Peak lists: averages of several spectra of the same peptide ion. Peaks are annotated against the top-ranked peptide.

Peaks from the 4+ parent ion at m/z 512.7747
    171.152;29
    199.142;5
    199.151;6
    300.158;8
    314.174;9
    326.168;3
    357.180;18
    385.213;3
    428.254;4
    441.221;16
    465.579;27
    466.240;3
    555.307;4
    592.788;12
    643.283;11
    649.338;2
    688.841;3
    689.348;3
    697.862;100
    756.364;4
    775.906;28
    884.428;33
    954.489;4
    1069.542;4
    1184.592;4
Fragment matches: [(171.152, "a2"), (199.142, "b2"), (300.158, "internal-DAL"), (314.174, "b3"), (326.168, "internal-PID"), (357.180, "y10^3"), (385.213, "b4"), (441.221, "y3"), (465.579, "y13^3"), (555.307, "b6"), (592.788, "y11^2"), (643.283, "y5"), (649.338, "y12^2"), (688.841, "y13-H2O^2"), (689.348, "y13-NH3^2"), (697.862, "y13^2"), (756.364, "y6"), (775.906, "y15^2"), (884.428, "y8"), (1069.542, "y10"), (1184.592, "y11")]
Likeliest peptide: VVDALGVPIDGKGALSDHER, high, 99%
Formula: C88H146N26O30; Calculated monoisotopic mass: 2047.0698 Da; Intensity explained: 95%; Backbone bonds with an ion: 13 of 19; Source protein: ATP synthase subunit alpha, mitochondrial (ATPA, P05494); Taxon: Zea mays

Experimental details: Source species: Zea mays. Fragmentation = CID.